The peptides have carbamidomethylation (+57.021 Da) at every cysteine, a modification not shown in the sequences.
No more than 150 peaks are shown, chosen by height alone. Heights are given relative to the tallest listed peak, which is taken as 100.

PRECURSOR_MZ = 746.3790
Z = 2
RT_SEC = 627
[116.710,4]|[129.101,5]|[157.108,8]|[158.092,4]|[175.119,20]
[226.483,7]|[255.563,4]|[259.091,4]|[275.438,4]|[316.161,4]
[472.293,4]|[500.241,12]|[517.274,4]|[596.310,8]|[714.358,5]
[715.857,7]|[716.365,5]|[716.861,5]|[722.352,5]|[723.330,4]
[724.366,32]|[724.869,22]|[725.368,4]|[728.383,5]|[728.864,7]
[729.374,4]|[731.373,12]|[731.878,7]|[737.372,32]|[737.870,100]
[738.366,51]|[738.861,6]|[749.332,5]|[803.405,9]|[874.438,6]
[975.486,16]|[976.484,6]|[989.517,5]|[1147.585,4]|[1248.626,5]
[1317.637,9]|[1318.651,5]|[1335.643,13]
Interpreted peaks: 157.108 = y1-H2O | 158.092 = y1-NH3 | 175.119 = y1 | 316.161 = y3-NH3 | 500.241 = y5-NH3 | 517.274 = y5 | 737.372 = precursor-H2O++ | 737.870 = precursor-NH3++ | 738.366 = precursor-NH3++ 13C | 803.405 = b8 | 874.438 = b9 | 975.486 = b10 | 976.484 = b10 13C | 989.517 = y10 | 1147.585 = y12 | 1248.626 = y13 | 1317.637 = b14 | 1318.651 = b14 13C | 1335.643 = y14
Assignment: RSTASSVNATPSSAR
ID confidence: firm
Theoretical neutral mass: 1490.7437 Da; Error: -0.2 ppm; Cleavages seen: 8 of 14; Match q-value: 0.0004; Source protein: DNA replication licensing factor MCM3 (MCM3, P24279); Position in protein: 789-803; Organism: Saccharomyces cerevisiae; Order not fixed by the main ion series: A4-S5, S6-N8, P11-A14

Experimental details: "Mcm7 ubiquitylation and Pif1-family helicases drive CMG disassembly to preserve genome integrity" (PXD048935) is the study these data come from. Sample source (organism): Saccharomyces cerevisiae. The study asks which proteins partner with the F-box protein Dia2 of the SCF-Dia2 ubiquitin ligase in budding yeast, and which partners depend on the Dia2 TPR domain. Protein A-tagged Dia2 or Dia2∆TPR was immunoprecipitated from S-phase cell extracts. Controls were TAP tag alone and TAP-tagged Sld5 of the CMG helicase. Recorded for this sample: strain: W303 background; material: cell extract immunoprecipitate; time: mid S-phase; extract: IgG immunoprecipitation, gel lane cut into 40 slices. The digestion used trypsin. Spectra from Orbitrap Exploris 480.